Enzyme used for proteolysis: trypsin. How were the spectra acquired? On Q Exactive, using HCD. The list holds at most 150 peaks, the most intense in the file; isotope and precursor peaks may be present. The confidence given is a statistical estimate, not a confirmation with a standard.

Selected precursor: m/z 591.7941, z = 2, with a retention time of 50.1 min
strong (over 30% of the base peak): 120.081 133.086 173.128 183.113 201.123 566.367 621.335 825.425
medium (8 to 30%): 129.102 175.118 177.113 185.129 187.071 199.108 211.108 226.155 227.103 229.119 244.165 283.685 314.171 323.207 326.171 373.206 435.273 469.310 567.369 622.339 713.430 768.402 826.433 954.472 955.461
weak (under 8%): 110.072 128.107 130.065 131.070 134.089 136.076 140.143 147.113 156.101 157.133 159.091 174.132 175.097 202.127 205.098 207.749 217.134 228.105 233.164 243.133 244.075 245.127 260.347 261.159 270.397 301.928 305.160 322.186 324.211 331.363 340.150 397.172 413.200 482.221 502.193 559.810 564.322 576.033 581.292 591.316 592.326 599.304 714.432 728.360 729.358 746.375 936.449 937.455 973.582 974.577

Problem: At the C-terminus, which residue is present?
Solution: It is arginine (R).

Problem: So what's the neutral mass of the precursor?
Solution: Take the m/z, subtract 1.00728, multiply what remains by 2, and you get 1181.574 Da.

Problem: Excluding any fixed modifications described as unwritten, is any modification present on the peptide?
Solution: Nope.

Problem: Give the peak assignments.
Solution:
mz,ion
120.081,immonium F
175.118,y1
201.123,a2
202.127,a2 M+1
211.108,b2-H2O
229.119,b2
305.160,y2-NH3
322.186,y2
340.150,b3-H2O
397.172,b4-H2O
435.273,y3
564.322,y4
621.335,y5
622.339,y5 M+1
768.402,y6
825.425,y7
826.433,y7 M+1
936.449,y8-H2O
937.455,y8-H2O M+1
954.472,y8

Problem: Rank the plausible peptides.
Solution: EVEGFGELFR (confident)

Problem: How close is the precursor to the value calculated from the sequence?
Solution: By calculation the m/z is 591.7931, which means an error of +1.7 ppm.

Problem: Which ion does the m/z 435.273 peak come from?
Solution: The signal at m/z 435.273 corresponds to y3, namely the last 3 residues (LFR), charge 1+.

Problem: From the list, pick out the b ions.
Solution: b2.